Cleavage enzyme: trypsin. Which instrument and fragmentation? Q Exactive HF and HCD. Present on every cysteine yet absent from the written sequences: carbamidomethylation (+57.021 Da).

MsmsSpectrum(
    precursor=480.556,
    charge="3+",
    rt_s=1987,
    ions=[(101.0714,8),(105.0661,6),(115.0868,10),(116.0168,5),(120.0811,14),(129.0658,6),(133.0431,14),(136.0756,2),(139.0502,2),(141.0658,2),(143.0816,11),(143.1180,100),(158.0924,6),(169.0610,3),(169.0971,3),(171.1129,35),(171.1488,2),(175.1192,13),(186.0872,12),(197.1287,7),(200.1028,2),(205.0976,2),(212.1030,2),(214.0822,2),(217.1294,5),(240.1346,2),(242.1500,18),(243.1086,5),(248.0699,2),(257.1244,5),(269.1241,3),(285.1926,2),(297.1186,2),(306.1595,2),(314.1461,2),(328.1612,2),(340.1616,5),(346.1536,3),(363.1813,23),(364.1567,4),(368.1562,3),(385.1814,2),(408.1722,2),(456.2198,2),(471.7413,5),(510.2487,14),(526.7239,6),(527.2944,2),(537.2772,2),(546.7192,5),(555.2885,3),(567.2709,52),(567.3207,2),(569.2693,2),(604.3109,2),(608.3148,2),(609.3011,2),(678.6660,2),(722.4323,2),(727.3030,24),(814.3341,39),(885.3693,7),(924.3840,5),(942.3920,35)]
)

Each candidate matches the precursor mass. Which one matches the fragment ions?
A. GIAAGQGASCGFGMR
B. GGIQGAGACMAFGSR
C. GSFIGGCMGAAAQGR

Which one? A, GIAAGQGASCGFGMR.

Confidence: secure, 99%
Peak assignments:
175.1192,y(1)
306.1595,y(2)
363.1813,y(3)
510.2487,y(4)
567.2709,y(5)
727.3030,y(6)
364.1567,y(6) 2+
814.3341,y(7)
885.3693,y(8)
942.3920,y(9)
171.1129,b(2)
242.1500,b(3)
555.2885,b(7)
158.0924,y(1)-NH3
346.1536,y(3)-NH3
924.3840,y(9)-H2O
526.7239,y(10)-H2O 2+
537.2772,b(7)-H2O
608.3148,b(8)-H2O
609.3011,b(8)-NH3
143.1180,a(2)
527.2944,a(7)
115.0868,int AA-CO
129.0658,int AG
143.0816,int AA
186.0872,int GQ
200.1028,int AAG
205.0976,int GF
243.1086,int GQG
248.0699,int SC
257.1244,int AGQ
314.1461,int AGQG
328.1612,int AAGQ
101.0714,immonium Q
120.0811,immonium F
133.0431,immonium C(cam)